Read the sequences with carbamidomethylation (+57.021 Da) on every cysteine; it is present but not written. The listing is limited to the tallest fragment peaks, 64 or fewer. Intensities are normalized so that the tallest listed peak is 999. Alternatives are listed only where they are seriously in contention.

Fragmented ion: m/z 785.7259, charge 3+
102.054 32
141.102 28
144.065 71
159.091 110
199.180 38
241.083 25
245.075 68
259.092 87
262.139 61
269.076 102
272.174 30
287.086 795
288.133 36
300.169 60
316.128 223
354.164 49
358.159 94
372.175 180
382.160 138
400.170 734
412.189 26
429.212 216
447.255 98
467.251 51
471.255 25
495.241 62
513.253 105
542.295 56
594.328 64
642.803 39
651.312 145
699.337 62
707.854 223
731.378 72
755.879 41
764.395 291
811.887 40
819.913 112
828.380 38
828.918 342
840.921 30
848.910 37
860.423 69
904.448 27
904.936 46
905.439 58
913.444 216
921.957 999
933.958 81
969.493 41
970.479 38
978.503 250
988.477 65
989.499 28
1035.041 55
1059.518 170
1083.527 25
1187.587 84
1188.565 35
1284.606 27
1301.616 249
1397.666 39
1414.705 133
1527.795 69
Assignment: (ac)-EDLIWELLNQAQEHFGKDK (99%)
PTMs: acetylation on the N-terminus
Precursor error: +0.7 ppm
Protein match: Serotransferrin (TF, P02787)
Residues: 279-297
Species: Homo sapiens
Precursor neutral mass: 2354.156 Da
Residues the ladder does not order: E1-D2, G16-K17, D18-K19
Annotation:
102.054 32 immonium E
141.102 28 none
144.065 71 a1
159.091 110 immonium W
199.180 38 none
241.083 25 none
245.075 68 none
259.092 87 a2
262.139 61 y2
269.076 102 b2-H2O
272.174 30 internal IW-CO
287.086 795 b2
288.133 36 internal WE-CO
300.169 60 internal IW
316.128 223 internal WE
354.164 49 none
358.159 94 none
372.175 180 a3
382.160 138 b3-H2O
400.170 734 b3
412.189 26 none
429.212 216 internal IWE
447.255 98 y4
467.251 51 none
471.255 25 none
495.241 62 b4-H2O
513.253 105 b4
542.295 56 internal LIWE
594.328 64 y5
642.803 39 y11-NH3²⁺
651.312 145 y11²⁺
699.337 62 b5
707.854 223 y12²⁺
731.378 72 y6
755.879 41 y13-NH3²⁺
764.395 291 y13²⁺
811.887 40 none
819.913 112 y14-H2O²⁺
828.380 38 b6
828.918 342 y14²⁺
840.921 30 none
848.910 37 none
860.423 69 y7
904.448 27 none
904.936 46 none
905.439 58 none
913.444 216 y15-NH3²⁺
921.957 999 y15²⁺
933.958 81 none
969.493 41 y16-H2O²⁺
970.479 38 y8-H2O
978.503 250 y16²⁺
988.477 65 y8
989.499 28 none
1035.041 55 y17²⁺
1059.518 170 y9
1083.527 25 none
1187.587 84 y10
1188.565 35 none
1284.606 27 none
1301.616 249 y11
1397.666 39 y12-NH3
1414.705 133 y12
1527.795 69 y13

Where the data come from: Organism: Homo sapiens. The proteins had been digested by trypsin. Peptides were fragmented with HCD.